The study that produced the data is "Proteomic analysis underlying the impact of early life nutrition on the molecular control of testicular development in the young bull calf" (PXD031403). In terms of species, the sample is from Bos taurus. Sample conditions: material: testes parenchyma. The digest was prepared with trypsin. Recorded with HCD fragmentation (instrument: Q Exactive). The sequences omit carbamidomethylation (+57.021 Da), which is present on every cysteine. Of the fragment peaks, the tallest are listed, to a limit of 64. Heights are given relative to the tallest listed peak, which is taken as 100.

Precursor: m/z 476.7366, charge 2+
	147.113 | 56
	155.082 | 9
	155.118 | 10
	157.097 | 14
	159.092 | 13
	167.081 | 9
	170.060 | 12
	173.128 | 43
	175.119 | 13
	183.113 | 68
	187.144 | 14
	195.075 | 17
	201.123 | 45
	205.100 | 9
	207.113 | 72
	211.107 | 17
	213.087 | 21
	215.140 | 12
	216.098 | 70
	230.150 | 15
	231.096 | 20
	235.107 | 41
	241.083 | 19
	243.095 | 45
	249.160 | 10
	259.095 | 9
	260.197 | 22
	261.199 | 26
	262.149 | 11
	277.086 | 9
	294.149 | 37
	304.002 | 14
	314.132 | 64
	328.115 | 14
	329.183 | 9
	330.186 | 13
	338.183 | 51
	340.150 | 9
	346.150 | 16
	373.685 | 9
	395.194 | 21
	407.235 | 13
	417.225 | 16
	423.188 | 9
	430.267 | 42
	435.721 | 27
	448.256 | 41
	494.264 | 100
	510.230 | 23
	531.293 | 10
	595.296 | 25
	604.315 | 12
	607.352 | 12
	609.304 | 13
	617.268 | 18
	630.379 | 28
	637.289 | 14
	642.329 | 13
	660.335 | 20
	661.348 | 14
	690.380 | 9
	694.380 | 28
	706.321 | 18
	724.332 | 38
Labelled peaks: 147.113 -> y1; 294.149 -> y2; 407.235 -> y3; 494.264 -> y4; 607.352 -> y5; 694.380 -> y6; 259.095 -> b2; 230.150 -> y2-CH4SO; 430.267 -> y4-CH4SO; 630.379 -> y6-CH4SO; 241.083 -> b2-H2O; 328.115 -> b3-H2O; 231.096 -> a2
Assignment: EESISLM[Oxidation]K
Probability correct: 99%
PTMs: oxidation on M7; Calculated monoisotopic mass: 951.4583 Da; Explained intensity: 25%; Bond coverage: 6 of 7; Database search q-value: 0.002; Source protein: Structural maintenance of chromosomes protein 3 (SMC3, O97594); Residues: 173-180; Protein's organism: Bos taurus; Precursor neutral mass: 951.459 Da; Order taken from the database: none